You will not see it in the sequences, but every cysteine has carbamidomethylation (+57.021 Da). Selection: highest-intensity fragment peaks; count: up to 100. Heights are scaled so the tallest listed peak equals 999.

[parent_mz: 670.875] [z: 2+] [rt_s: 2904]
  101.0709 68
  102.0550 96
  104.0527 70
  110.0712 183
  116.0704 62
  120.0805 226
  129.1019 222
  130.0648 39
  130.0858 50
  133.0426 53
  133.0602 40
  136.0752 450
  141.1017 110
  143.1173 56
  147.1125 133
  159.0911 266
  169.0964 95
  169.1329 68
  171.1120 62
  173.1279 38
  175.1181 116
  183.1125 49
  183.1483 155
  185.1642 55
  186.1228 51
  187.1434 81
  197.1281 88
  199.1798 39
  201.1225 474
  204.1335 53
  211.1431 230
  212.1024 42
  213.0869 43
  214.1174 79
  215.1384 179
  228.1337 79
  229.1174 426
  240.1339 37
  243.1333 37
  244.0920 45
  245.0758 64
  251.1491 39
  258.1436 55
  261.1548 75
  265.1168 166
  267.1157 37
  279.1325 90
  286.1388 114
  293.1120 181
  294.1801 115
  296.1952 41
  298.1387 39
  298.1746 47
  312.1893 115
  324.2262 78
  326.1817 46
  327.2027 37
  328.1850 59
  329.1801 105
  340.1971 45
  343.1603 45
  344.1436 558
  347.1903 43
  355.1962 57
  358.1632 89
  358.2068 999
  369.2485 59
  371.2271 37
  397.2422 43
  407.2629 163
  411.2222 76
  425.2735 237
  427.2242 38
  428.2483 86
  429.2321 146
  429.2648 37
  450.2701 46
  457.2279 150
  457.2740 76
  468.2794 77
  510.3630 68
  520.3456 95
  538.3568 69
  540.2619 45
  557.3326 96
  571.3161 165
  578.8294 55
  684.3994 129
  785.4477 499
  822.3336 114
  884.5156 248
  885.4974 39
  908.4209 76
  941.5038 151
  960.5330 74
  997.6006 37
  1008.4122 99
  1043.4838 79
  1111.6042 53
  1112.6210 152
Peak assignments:
y_1 +K: 147.1125
y_2 +G: 204.1335
y_3 +G: 261.1548
y_4 +P: 358.2068
y_5 +V: 457.2740
y_6 +N: 571.3161
y_7 +I: 684.3994
y_8 +T: 785.4477
y_9 +V: 884.5156
y_10 +L: 997.6006
y_11 +D: 1112.6210
b_2 +VE: 229.1174
b_3 +D: 344.1436
b_4 +L: 457.2279
y_1-H2O: 129.1019
y_1-NH3: 130.0858
y_2-H2O: 186.1228
y_4-H2O: 340.1971
a_2: 201.1225
a_4: 429.2321
PGG internal: 212.1024
INV internal: 327.2027
DLV internal: 328.1850
TIN internal: 329.1801
VTIN internal: 428.2483
imm. E: 102.0550
Proposed peptides:
1) VEDLVTINVPGGK: confident
Molecular formula: C59H101N15O20
Calculated mass: 1339.7347 Da
Cleavages seen: 11 of 12
Precursor neutral mass: 1339.735 Da

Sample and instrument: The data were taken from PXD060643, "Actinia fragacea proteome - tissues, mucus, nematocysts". The sample is from Actinia fragacea. The sample: extract: SDT buffer protein extract, trypsin digest. The proteins were cleaved with trypsin. The data come from Q Exactive HF.